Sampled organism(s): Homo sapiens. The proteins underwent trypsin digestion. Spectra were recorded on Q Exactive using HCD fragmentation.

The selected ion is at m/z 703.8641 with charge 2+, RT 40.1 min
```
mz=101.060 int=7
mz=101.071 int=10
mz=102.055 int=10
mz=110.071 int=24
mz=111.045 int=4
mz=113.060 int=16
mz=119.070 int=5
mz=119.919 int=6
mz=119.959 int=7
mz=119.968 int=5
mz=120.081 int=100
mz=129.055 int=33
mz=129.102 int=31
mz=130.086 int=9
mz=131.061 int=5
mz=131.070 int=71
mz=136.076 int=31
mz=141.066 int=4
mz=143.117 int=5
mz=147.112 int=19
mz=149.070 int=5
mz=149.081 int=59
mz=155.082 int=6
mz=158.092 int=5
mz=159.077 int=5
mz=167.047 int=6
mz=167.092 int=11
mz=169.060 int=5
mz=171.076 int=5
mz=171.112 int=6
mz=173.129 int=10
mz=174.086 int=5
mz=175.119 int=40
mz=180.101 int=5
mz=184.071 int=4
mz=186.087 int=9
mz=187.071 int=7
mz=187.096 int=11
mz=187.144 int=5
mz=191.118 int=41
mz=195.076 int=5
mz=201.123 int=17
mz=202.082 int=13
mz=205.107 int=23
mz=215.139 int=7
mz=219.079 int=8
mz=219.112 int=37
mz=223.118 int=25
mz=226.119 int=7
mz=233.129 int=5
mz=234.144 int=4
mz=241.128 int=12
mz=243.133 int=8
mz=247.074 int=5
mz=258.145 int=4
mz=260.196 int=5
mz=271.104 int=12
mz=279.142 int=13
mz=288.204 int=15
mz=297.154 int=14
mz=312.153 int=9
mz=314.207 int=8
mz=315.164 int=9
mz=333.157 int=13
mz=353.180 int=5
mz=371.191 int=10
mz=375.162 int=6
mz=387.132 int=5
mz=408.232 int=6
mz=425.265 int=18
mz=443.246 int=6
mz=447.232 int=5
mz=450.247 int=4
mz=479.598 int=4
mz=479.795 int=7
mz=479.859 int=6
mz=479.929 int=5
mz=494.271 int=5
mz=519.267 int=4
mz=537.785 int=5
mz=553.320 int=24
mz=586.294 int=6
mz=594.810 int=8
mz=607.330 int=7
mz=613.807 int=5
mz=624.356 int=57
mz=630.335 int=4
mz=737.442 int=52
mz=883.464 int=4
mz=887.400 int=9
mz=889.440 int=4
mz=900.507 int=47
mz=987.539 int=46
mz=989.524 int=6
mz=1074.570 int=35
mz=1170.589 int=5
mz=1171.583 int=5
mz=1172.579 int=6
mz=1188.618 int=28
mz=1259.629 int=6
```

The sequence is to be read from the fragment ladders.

The neutral mass is 1405.714 Da for the 2+ precursor at m/z 703.8641.

y series | from C-terminus | start H2O + H+ (19.018):
y1 175.119: +156.101 = R
y2 288.204: +113.085 = L/I
y3 425.265: +137.061 = H
y4 553.320: +128.055 = Q
y5 624.356: +71.036 = A
y6 737.442: +113.086 = L/I
y7 900.507: +163.065 = Y
y8 987.539: +87.032 = S
y9 1074.570: +87.031 = S
y10 1188.618: +114.048 = N
What remains between the final y ion and the whole peptide (MH+)? 218.10 = a gap consistent with A + F

Beginning at a proton (1.007), read the b ions from the N-terminus:
b2 219.112: +218.105 = a gap consistent with A + F
b3 333.157: +114.045 = N

Partial sequence: [218.105 Da]NSSYLAQHLR. L is written for L/I.

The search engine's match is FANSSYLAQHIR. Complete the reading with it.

The gap of 218.105 is FA, calculated 218.106.
Calculated mass 1405.710 Da; observed 1405.714 Da.

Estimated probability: 0.99
Ion assignments: 175.119 -> y1, 288.204 -> y2, 425.265 -> y3, 553.320 -> y4, 624.356 -> y5, 737.442 -> y6, 900.507 -> y7, 987.539 -> y8, 494.271 -> y8^2, 1074.570 -> y9, 537.785 -> y9^2, 1188.618 -> y10, 594.810 -> y10^2, 1259.629 -> y11, 630.335 -> y11^2, 219.112 -> b2, 333.157 -> b3, 158.092 -> y1-NH3, 408.232 -> y3-NH3, 607.330 -> y5-NH3, 1170.589 -> y10-H2O, 1171.583 -> y10-NH3, 586.294 -> y10-NH3^2, 191.118 -> a2, 174.086 -> internal NS-CO, 184.071 -> internal NS-H2O, 186.087 -> internal AN, 202.082 -> internal NS, 450.247 -> internal LAQH, 101.071 -> imm Q, 110.071 -> imm H, 120.081 -> imm F, 136.076 -> imm Y, 1172.579 -> y10-NH3+i